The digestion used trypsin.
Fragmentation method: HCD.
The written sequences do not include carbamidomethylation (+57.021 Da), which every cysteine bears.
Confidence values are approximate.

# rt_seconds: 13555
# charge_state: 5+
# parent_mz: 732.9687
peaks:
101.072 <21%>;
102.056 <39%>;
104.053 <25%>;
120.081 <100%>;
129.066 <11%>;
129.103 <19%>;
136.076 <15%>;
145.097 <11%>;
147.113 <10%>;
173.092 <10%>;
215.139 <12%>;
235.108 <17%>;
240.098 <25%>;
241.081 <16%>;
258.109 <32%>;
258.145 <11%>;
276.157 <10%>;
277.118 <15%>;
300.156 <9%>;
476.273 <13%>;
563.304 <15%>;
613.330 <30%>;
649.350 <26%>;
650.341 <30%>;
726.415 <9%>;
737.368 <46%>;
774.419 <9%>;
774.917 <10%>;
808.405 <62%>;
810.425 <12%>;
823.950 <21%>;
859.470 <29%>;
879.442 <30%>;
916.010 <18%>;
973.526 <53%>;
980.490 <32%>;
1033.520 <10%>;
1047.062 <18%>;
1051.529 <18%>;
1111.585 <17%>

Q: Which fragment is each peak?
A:
Imm-F	120.081
y8	808.405
b16²⁺	973.526
y7	737.368
a1	102.056
EQ internal	258.109
y10	980.490
y6	650.341
y9	879.442
b5	613.330
b14²⁺	859.470
b16³⁺	649.350
EQ-H2O internal	240.098
Imm-M	104.053
b13²⁺	823.950
Imm-Q	101.072
y1-H2O	129.103
y11	1051.529
b15²⁺	916.010
b17²⁺	1047.062
b18²⁺	1111.585
FE internal	277.118
y5	563.304
Imm-Y	136.076
y4	476.273
a2	215.139
y2-H2O	258.145
AT-CO internal	145.097
y1	147.113
y2	276.157
b27³⁺	1033.520
AT internal	173.092
b12²⁺+i	774.917
ALD internal	300.156
b6	726.415
b12²⁺	774.419

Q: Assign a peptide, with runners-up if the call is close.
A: EIVRDIKEKLCYVALDFEQEMATAASSSSLEK (confidence 99%)